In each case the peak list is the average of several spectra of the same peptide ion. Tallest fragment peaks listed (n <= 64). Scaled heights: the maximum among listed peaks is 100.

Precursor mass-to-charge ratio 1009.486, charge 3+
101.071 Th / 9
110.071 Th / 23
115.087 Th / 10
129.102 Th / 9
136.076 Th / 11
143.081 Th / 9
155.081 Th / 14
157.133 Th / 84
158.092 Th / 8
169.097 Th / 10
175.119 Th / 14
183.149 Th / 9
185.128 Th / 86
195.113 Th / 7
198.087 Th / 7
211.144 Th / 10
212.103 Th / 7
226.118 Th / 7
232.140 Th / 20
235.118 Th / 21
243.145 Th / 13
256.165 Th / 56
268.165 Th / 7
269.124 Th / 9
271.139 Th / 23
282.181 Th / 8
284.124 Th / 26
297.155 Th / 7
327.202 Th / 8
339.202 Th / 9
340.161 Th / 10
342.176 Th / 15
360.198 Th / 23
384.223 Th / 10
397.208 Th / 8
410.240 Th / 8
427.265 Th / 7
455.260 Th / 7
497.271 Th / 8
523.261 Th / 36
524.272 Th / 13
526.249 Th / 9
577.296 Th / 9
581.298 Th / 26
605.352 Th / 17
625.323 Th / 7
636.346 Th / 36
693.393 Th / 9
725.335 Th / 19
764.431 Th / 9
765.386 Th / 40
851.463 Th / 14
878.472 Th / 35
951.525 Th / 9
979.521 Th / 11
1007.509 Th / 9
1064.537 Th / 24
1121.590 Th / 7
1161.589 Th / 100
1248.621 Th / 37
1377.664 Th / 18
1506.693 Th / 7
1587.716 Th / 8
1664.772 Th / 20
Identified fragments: y1 = 175.119, y2 = 232.140, y3 = 360.198, y4 = 523.261, y5 = 636.346, y6 = 765.386, y7 = 878.472, y8 = 1007.509, y9 = 1064.537, y10 = 1161.589, y10²⁺ = 581.298, y11 = 1248.621, y12 = 1377.664, y13 = 1506.693, y15 = 1664.772, b2 = 185.128, b3 = 256.165, b5 = 384.223, y1-NH3 = 158.092, a2 = 157.133, int. AA-CO = 115.087, int. AA = 143.081, int. PG = 155.081, int. AAGA = 271.139, int. PGE = 284.124, int. PGEI = 397.208, int. PGEIE = 526.249, imm. Q = 101.071, imm. Y = 136.076, y4+i = 524.272
Sequences that fit:
1. IAAGASAVM(+15.99)VGSM(+15.99)LAGTEESPGEIELYQGR (98%)
PTMs: oxidation on M9 and oxidation on M13; Monoisotopic mass: 3025.4373 Da; Explained intensity: 70%; Protein match: Inosine-5'-monophosphate dehydrogenase (guaB, P0ADG7); Protein's organism: Escherichia coli; Order not fixed by the main ion series: I1-A2, G4-A5, S6-A15, G16-T17

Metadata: The sample was obtained from Escherichia coli. The experiment used HCD for fragmentation.